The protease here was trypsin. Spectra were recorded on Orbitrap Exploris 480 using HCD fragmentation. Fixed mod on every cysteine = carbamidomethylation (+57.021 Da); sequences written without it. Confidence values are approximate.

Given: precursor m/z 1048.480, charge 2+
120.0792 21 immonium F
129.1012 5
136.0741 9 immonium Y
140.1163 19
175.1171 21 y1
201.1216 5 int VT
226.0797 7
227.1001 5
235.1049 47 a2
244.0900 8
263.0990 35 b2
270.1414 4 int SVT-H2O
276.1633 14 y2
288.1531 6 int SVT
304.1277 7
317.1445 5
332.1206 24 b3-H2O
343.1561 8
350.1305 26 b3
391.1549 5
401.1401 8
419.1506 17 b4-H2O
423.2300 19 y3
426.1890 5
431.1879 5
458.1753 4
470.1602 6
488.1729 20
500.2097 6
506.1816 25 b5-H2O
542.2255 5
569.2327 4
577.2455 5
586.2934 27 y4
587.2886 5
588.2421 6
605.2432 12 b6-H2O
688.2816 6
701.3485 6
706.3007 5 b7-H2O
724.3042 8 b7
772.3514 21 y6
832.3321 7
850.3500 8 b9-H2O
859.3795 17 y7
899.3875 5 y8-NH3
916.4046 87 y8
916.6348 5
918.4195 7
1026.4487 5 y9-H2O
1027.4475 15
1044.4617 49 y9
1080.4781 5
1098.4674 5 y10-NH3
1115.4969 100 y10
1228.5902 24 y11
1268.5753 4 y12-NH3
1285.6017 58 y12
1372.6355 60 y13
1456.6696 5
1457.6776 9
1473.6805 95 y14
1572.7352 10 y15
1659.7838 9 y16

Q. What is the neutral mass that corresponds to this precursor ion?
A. (m/z − 1.00728) × 2 = 2094.945 Da.

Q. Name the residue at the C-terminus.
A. Arginine, written R.

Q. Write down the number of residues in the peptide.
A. Number of residues: 20.

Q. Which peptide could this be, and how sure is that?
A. DFSSSVTSGLAQGSGEYFTR
Probability: 0.99

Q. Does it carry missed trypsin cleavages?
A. Zero.

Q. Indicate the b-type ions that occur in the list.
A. b2, b3 and b7.